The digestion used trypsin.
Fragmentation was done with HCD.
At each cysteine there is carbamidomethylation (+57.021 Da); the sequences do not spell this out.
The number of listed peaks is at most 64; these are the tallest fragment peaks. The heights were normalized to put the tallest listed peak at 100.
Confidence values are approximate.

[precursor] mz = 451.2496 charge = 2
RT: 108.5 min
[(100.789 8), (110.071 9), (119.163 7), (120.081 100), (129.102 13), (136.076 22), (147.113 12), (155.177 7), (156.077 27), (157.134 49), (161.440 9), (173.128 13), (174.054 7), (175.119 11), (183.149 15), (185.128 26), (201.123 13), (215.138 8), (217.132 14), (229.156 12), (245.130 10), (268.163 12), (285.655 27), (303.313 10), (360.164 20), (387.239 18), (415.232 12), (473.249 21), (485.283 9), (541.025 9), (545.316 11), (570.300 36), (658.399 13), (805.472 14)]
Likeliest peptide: ALFPLGFH
Assignment confidence: 99%
Alternative assignments: n/a
Chemical formula: C46H64N10O9
Calculated monoisotopic mass: 900.4858 Da
Cleavages seen: 5 of 7
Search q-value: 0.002
Protein's organism: Candida albicans
Measured neutral mass: 900.485 Da
Cleavage: one end was not made by the enzyme
Assigned peaks:
mz,ion
110.071,H immonium
120.081,F immonium
156.077,y1
157.134,a2
185.128,b2
217.132,int(FP-CO)
245.130,int(FP)
268.163,int(PLG)
285.655,y5^2
360.164,y3
415.232,int(FPLG)
473.249,y4
570.300,y5